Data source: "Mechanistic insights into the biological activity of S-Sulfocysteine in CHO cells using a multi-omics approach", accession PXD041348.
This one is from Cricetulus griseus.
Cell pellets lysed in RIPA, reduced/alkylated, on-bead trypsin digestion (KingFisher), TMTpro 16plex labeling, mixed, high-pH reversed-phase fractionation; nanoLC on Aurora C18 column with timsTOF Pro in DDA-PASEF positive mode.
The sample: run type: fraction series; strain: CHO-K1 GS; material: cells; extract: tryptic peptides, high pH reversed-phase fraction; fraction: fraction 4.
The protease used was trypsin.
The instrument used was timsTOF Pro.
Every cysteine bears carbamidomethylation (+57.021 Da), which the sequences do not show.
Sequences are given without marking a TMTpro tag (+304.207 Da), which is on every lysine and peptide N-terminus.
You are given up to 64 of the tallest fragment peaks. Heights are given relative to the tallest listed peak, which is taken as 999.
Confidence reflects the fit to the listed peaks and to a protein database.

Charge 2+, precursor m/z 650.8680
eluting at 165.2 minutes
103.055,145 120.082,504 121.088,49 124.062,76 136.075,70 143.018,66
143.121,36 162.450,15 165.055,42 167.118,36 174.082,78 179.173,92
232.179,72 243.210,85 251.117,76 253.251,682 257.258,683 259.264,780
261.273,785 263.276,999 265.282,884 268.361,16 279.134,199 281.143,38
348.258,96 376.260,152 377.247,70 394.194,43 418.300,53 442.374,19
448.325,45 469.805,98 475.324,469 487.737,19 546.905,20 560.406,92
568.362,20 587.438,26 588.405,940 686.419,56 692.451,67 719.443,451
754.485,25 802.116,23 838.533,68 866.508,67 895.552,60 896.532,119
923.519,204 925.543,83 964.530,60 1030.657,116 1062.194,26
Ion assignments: y2 279.13, b2 475.32, b3 588.41, b4 719.44, b5 866.51, b6 923.52, a1 348.26, a3 560.41, immonium F 120.08, immonium Y 136.08
Ranking: {"AVIMFGVPY": "98%"}
Calculated mass: 1299.7222 Da
Error: -0.6 ppm
Matched intensity: 31%
Precursor neutral mass: 1299.721 Da